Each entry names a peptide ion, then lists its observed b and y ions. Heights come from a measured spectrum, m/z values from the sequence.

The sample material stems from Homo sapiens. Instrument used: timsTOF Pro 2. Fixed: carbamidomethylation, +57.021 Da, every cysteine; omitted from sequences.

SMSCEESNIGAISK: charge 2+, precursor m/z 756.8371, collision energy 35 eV
234.145 52 y2
306.112 32 b3
347.229 44 y3
418.266 50 y4
466.142 25 b4
475.287 100 y5
588.372 65 y6
595.185 42 b5
702.414 42 y7
724.228 25 b6
789.446 66 y8
918.489 36 y9
925.303 28 b8
1047.532 33 y10
1095.408 18 b10
1207.562 12 y11
1279.529 17 b12
1294.594 14 y12

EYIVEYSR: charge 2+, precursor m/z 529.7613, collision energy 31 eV
262.151 4 y2
293.113 10 b2
406.197 4 b3
425.214 33 y3
505.266 4 b4
554.257 64 y4
653.325 100 y5
766.409 53 y6
929.473 3 y7

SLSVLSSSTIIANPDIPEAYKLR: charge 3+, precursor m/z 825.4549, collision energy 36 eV
201.123 20 b2
288.155 34 b3
290.184 18 y4++
387.224 32 b4
416.298 11 y3
438.751 24 y7++
495.293 6 y8++
500.308 21 b5
579.361 18 y4
587.340 27 b6
601.332 51 y10++
650.398 8 y5
658.354 28 y11++
674.372 19 b7
693.872 20 y12++
750.414 52 y13++
779.441 14 y6
806.956 16 y14++
857.480 33 y15++
862.452 12 b9
876.494 86 y7
900.996 22 y16++
944.512 51 y17++
975.536 10 b10
988.028 100 y18++
989.578 23 y8
1044.570 82 y19++
1088.620 6 b11
1094.081 15 b21++
1094.105 13 y20++
1104.605 10 y9
1137.621 29 y21++
1159.657 7 b12
1201.658 19 y10
1315.700 14 y11
1370.753 9 b14
1386.738 17 y12
1499.822 2 y13

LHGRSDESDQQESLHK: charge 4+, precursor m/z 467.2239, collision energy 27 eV
284.172 100 y2
333.670 56 b6++
397.256 51 y3
398.191 46 b7++
484.288 81 y4
499.220 56 b9++
563.250 31 b10++
600.778 41 y10++
613.330 49 y5
658.292 59 y11++
666.332 29 b6
741.389 52 y6
795.374 44 b7
997.433 11 b9
1125.492 32 b10

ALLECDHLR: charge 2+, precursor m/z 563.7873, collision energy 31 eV
425.262 20 y3
540.289 44 y4
700.320 44 y5
829.362 100 y6
942.446 34 y7
952.456 23 b8

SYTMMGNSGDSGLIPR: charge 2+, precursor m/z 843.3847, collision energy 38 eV
251.103 32 b2
272.172 59 y2
352.150 44 b3
385.256 100 y3
483.191 21 b4
555.361 21 y5
614.231 18 b5
642.393 61 y6
671.253 14 b6
757.420 46 y7
814.442 43 y8
872.328 38 b8
901.474 21 y9
1015.517 41 y10
1044.376 17 b10
1072.538 22 y11
1188.430 23 b12
1203.579 34 y12
1301.514 13 b13
1334.619 18 y13

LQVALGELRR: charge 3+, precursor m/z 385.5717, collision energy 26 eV
222.656 4 y3++
242.150 18 b2
315.688 22 y5++
331.220 13 y2
341.218 19 b3
372.230 28 y6++
407.748 57 y7++
412.255 6 b4
444.304 8 y3
457.283 100 y8++
521.312 37 y9++
573.347 7 y4
582.361 15 b6
630.368 24 y5
711.404 9 b7
743.452 35 y6
814.489 22 y7
913.558 18 y8

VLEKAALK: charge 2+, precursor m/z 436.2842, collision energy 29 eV
260.197 27 y2
331.234 100 y3
402.271 21 y4
530.366 26 y5
612.372 5 b6
659.409 23 y6
725.456 35 b7
772.493 72 y7

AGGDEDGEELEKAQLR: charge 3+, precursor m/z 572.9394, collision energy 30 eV
288.203 10 y2
301.114 28 b4
308.200 40 y5++
416.262 22 y3
429.264 6 y7++
430.157 19 b5
487.299 28 y4
493.785 47 y8++
558.306 36 y9++
586.817 100 y10++
615.394 56 y5
644.331 68 y11++
708.852 49 y12++
744.436 62 y6
766.365 37 y13++
771.850 18 b15++
794.876 45 y14++
823.387 26 y15++
857.520 19 y7
986.563 17 y8
1115.605 15 y9
1172.627 16 y10
1287.654 7 y11

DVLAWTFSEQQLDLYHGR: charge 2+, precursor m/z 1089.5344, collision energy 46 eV
215.103 43 b2
232.140 73 y2
328.187 57 b3
369.199 71 y3
399.224 75 b4
532.263 100 y4
585.303 40 b5
645.347 64 y5
686.351 73 b6
760.374 28 y6
833.419 27 b7
1001.516 56 y8
1129.575 8 y9
1305.611 33 b11
1345.650 59 y11
1418.695 17 b12
1492.718 77 y12
1593.766 29 y13

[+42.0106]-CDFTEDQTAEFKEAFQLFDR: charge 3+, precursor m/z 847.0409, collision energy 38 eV
290.146 35 y2
318.075 54 b2
437.214 28 y3
465.144 15 b3
550.298 24 y4
566.192 24 b4
577.304 46 y9++
650.838 20 y10++
678.357 38 y5
750.878 48 y12++
801.402 52 y13++
810.261 20 b6
825.425 18 y6
865.431 26 y14++
896.462 38 y7
922.944 95 y15++
938.320 11 b7
987.466 52 y16++
1025.505 28 y8
1037.990 100 y17++
1111.524 21 y18++
1153.600 17 y9
1169.037 70 y19++
1239.447 24 b10
1300.668 17 y10
1429.711 17 y11
1500.748 17 y12

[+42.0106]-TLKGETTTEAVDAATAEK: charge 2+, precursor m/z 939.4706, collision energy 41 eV
276.155 33 y2
347.193 16 y3
385.245 42 b3
442.266 15 b4
448.240 100 y4
519.277 71 y5
571.309 46 b5
590.314 99 y6
672.356 36 b6
705.341 82 y7
773.404 33 b7
804.410 44 y8
874.452 26 b8
875.447 40 y9
1003.494 38 b9
1004.490 21 y10
1074.531 34 b10
1105.537 28 y11
1173.600 19 b11
1206.585 11 y12
1288.627 59 b12
1307.633 17 y13
1359.664 4 b13
1430.701 9 b14
1531.749 14 b15
1602.786 9 b16